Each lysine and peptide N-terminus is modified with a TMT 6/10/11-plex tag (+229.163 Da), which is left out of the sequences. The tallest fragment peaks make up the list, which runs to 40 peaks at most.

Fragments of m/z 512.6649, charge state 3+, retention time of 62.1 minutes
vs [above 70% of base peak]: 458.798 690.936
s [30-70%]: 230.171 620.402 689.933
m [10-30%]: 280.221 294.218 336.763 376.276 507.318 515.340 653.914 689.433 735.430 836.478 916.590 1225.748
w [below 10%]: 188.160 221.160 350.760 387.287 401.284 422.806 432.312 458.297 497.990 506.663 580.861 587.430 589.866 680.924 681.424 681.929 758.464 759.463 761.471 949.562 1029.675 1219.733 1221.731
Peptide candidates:
1. KLTDIMK 0.99
Modifications: only the fixed ones; Error: +0.2 ppm; Intensity explained: 52%; Backbone bonds with an ion: 6 of 6; Residues whose order the peaks leave open: none
Labelled peaks: y1 (376.276), y2 (507.318), y3 (620.402), y4 (735.430), y5 (836.478), y6 (949.562), b1 (587.430), b1++ (294.218), b2++ (350.760), b3++ (401.284), b4 (916.590), b4++ (458.798), b5 (1029.675), b5++ (515.340), b6++ (580.861), precursor-H2O+++ (506.663), intact tag (230.171)

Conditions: The biological material was derived from Drosophila melanogaster. Sample details: run type: fraction series; strain: w1118; material: thorax (skeletal muscle), male; mixed conditions: age 1 week and 8 weeks; fraction: 12. Digestion protease: trypsin. Instrument: Orbitrap Fusion; fragmentation: HCD.